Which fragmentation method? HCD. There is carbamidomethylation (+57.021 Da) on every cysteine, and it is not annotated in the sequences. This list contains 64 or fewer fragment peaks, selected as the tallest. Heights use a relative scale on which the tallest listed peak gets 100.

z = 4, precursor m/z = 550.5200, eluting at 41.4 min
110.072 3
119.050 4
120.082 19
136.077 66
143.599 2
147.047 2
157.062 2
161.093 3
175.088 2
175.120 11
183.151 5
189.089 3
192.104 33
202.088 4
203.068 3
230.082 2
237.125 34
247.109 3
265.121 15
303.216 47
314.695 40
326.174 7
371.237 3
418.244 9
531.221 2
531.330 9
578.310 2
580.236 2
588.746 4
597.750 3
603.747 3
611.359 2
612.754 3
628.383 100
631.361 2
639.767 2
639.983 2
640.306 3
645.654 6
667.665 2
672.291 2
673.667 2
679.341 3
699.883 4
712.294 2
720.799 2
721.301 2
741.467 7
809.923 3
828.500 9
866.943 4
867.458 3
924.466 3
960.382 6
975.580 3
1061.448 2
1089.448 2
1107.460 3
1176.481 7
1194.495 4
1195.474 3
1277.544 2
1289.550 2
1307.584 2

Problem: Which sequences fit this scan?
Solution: YTSDNGYHTGQFSLPIDKR, firm, 99%

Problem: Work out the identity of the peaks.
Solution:
y_1 +R	175.12
y_2 +K	303.22
y_3 +D	418.24
y_4 +I	531.33
y_5 +P	628.38
y_5++	314.70
y_6 +L	741.47
y_6++	371.24
y_7 +S	828.50
y_12++	699.88
y_14++ +GY	809.92
y_15++ +N	866.94
y_16++ +D	924.47
y_17+++ +S	645.65
y_18+++ +T	679.34
b_2 +YT	265.12
b_11++	612.75
y_2-NH3++	143.60
y_5-NH3	611.36
b_2-H2O	247.11
b_11-H2O++	603.75
b_13-H2O++	720.80
a_2	237.13
int TS-CO	161.09
int TS	189.09
int SD	203.07
int PID	326.17
H immonium	110.07
F immonium	120.08
Y immonium	136.08
b_13-H2O++ M+1	721.30